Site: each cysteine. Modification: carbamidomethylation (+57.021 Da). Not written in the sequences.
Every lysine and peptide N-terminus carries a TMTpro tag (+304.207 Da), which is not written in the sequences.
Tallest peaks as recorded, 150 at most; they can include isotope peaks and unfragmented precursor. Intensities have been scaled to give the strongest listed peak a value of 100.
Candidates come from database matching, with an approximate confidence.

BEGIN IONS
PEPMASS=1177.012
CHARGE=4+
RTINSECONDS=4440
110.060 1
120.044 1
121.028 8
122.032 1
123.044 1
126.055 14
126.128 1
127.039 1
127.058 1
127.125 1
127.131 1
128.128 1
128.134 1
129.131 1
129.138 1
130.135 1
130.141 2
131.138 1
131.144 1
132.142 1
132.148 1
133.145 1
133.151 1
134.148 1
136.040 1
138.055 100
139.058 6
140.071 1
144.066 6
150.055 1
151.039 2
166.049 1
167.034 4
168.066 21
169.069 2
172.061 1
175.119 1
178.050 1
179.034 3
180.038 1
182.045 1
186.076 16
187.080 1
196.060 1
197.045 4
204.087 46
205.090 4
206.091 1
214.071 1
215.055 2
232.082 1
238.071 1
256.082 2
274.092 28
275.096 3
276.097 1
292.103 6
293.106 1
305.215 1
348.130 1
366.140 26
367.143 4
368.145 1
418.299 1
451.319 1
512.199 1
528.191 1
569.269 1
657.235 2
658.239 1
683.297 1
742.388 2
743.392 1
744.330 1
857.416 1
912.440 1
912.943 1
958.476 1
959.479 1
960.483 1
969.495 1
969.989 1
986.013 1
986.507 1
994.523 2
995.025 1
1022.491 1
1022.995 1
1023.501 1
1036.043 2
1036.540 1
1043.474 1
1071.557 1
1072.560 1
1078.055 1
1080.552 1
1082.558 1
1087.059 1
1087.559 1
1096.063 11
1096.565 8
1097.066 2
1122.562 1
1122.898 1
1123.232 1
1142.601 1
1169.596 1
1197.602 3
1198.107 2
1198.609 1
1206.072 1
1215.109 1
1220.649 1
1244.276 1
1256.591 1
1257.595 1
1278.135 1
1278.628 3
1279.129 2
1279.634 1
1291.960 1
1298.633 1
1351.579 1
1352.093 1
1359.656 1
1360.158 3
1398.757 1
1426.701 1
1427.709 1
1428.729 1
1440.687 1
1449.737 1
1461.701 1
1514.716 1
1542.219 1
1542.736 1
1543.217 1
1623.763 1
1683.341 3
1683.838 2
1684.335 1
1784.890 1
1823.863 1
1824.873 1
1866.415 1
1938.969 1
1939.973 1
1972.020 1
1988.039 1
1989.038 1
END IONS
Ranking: no peptide assigned

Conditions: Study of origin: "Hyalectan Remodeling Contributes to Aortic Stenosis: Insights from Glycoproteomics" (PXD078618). In terms of species, the sample is from Homo sapiens. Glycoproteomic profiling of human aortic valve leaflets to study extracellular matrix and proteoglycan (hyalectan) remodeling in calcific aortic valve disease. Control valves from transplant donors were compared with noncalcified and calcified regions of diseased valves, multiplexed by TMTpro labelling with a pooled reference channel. The sample: material: aortic valve leaflet; extract: guanidine HCl extract, glycopeptide enriched (HILIC-Z); multiplexed groups: control valve, noncalcified and calcified regions of diseased valve, pooled reference. Digested with trypsin. Spectra from Orbitrap Ascend, fragmentation method HCD.